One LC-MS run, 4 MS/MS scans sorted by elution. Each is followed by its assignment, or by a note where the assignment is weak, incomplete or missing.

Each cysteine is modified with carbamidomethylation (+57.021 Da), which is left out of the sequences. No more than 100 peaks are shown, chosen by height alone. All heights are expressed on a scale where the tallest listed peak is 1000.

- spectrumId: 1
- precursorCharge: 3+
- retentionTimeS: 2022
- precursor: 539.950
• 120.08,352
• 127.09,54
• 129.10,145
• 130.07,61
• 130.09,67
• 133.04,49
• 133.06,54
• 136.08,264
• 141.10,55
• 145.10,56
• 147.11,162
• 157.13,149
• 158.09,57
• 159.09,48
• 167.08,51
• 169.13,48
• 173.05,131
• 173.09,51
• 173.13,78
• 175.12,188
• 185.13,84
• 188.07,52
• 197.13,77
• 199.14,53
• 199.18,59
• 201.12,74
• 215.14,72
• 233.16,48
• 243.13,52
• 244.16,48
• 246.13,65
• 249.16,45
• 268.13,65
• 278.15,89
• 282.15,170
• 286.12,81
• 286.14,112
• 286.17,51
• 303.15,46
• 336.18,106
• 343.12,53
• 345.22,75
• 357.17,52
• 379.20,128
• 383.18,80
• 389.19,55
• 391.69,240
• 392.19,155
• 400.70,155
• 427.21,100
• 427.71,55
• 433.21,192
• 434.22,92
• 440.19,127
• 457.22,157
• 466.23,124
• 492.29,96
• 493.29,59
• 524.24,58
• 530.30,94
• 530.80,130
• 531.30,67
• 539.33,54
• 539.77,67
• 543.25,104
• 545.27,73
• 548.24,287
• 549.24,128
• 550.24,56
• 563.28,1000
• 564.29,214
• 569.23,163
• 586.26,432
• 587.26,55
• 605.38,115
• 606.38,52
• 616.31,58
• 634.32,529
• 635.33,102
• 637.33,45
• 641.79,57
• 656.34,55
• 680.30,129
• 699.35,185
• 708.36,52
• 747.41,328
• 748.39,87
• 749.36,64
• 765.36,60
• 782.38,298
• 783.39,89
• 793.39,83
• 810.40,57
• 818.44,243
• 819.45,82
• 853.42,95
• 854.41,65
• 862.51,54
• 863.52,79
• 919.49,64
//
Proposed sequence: no peptide assigned

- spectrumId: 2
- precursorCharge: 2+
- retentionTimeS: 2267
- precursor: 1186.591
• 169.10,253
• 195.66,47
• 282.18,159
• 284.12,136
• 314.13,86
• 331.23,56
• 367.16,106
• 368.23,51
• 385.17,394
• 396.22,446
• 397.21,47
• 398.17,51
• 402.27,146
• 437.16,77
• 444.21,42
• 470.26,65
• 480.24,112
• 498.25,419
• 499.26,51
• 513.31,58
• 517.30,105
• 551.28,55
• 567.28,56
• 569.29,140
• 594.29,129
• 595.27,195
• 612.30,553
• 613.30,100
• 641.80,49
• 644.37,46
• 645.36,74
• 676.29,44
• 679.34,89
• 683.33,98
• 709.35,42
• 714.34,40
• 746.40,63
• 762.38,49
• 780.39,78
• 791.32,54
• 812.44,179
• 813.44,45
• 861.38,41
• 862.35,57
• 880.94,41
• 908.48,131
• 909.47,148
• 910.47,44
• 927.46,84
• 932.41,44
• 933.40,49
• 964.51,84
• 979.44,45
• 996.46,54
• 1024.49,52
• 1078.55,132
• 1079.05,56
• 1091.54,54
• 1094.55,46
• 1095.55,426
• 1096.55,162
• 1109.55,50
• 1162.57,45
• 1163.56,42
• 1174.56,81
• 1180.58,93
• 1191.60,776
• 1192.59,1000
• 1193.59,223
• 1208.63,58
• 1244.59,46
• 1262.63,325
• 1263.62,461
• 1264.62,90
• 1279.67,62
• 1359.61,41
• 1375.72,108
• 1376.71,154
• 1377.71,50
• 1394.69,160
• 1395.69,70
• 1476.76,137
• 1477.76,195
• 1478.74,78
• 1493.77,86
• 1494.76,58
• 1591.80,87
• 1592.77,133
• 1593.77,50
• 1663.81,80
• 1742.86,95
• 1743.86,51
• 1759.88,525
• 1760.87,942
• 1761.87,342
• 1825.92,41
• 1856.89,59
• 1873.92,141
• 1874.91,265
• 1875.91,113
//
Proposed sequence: not identified

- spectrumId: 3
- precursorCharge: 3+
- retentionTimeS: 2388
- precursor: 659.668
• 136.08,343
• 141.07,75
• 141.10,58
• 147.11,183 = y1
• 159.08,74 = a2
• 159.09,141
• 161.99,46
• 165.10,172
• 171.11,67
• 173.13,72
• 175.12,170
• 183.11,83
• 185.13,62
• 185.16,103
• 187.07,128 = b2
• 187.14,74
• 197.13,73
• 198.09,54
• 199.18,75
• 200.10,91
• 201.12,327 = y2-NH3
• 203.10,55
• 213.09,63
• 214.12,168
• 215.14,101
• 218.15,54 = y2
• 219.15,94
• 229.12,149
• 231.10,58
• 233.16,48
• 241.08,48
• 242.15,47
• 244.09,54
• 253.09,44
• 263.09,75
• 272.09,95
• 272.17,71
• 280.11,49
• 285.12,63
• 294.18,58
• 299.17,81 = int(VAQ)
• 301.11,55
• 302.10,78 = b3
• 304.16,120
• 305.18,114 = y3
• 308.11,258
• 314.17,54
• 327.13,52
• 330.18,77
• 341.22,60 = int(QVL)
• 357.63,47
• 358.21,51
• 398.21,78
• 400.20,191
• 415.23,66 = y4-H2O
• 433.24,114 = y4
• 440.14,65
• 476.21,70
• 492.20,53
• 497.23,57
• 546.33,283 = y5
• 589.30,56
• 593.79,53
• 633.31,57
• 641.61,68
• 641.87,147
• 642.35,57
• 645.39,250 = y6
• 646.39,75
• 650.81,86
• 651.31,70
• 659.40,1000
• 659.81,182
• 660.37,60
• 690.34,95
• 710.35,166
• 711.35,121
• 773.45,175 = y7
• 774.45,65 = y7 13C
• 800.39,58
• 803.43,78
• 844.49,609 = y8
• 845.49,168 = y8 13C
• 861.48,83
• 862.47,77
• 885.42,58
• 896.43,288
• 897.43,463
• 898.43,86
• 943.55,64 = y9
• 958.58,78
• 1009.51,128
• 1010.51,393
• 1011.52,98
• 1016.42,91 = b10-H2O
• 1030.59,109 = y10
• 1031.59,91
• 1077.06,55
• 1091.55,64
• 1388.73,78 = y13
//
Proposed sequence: ADDSSLTEQSVAQVLQSAK
Probability correct: 99%
Protein's organism: Canis lupus

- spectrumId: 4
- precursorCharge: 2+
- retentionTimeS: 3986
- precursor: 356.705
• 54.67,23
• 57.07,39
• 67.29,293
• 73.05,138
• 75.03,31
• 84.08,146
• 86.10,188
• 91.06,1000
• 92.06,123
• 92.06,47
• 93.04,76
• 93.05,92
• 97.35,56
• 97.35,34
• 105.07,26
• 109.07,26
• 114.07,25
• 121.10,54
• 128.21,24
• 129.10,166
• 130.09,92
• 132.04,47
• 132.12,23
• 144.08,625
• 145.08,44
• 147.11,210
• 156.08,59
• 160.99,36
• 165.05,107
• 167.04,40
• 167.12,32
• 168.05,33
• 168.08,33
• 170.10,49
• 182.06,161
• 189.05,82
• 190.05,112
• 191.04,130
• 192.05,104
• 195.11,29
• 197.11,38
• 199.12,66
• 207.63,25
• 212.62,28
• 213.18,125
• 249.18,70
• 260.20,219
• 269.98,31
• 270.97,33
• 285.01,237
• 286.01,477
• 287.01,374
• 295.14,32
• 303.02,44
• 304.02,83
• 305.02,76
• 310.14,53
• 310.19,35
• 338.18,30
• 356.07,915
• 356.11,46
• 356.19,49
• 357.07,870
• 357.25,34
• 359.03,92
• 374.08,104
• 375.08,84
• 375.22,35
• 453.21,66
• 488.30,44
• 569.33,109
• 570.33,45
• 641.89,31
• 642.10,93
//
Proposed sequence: none found

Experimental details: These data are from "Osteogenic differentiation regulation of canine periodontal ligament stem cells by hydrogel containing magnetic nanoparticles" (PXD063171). The sample is from Canis lupus lupus. The study tests whether an injectable silk fibroin hydrogel containing magnetic nanohydroxyapatite and/or osteogenic growth peptide promotes osteogenic differentiation of canine periodontal ligament stem cells. Proteomics of cells cultured with the different hydrogel formulations was used to identify the signalling pathways involved. Experimental condition: material: periodontal ligament stem cells. Proteolysis was carried out with trypsin. Instrument | Q Exactive.